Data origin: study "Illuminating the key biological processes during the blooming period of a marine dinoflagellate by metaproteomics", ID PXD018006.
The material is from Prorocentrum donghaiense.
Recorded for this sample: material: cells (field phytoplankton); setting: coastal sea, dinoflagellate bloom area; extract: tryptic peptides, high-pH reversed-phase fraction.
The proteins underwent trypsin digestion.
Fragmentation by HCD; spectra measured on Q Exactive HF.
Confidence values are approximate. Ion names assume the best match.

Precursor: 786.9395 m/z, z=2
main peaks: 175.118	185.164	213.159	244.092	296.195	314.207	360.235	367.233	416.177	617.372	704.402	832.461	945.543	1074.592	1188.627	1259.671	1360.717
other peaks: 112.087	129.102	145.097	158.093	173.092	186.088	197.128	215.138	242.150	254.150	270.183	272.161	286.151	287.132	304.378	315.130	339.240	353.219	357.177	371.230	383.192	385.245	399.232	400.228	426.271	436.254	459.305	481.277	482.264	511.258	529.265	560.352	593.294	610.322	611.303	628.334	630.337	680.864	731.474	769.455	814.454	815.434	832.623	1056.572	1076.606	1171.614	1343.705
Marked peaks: none made
First choice: unassigned
Precursor neutral mass: 1571.864 Da